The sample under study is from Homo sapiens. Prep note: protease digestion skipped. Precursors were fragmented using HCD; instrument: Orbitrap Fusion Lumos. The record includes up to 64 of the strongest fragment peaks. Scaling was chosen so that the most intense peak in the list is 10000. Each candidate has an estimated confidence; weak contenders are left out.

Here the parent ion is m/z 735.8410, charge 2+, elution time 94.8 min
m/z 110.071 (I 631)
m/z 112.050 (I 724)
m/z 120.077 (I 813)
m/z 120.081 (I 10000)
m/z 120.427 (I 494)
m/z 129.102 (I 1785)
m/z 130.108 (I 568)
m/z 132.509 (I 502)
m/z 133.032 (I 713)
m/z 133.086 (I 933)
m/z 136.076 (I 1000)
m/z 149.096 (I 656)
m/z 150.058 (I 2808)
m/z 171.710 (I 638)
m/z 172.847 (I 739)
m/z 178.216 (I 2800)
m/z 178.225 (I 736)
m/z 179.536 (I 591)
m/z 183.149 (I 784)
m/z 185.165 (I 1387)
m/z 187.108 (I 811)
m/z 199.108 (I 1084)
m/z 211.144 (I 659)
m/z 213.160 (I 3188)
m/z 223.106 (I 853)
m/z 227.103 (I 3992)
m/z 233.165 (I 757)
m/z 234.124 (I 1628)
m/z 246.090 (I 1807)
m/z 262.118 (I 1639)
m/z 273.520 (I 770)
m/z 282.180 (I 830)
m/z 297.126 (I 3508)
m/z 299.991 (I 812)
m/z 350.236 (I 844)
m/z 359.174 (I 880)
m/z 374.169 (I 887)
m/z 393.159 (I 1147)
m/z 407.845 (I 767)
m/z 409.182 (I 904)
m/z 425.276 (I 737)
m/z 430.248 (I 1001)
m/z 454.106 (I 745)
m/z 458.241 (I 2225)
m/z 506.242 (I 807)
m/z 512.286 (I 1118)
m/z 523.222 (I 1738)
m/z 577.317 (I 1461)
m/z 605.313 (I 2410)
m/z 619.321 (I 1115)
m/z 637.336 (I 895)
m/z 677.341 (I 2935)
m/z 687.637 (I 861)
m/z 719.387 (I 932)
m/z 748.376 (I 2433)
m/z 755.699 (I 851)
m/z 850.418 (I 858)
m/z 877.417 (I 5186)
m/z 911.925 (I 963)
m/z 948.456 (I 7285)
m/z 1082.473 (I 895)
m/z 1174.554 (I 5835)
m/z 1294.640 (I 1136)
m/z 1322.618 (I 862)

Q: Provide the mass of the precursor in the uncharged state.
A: By the relation M = (m/z − 1.00728) × 2, M is 1469.667 Da.

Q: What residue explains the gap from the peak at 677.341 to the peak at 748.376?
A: The gap is 71.035, which matches alanine (A), residue mass 71.037.

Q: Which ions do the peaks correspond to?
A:
mz,ion
110.071,imm(H)
120.081,imm(F)
150.058,y_1
183.149,int. PI-CO
199.108,int. PE-CO
211.144,int. PI
227.103,int. PE
282.180,int. API
297.126,y_2
374.169,int. PEF
409.182,b_4-H2O
523.222,y_4
619.321,int. PIHAEA
677.341,b_6
748.376,b_7
877.417,b_8
948.456,b_9
1174.554,b_11

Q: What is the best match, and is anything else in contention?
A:
  (pyro)-QFAPIHAEAPEFM [high]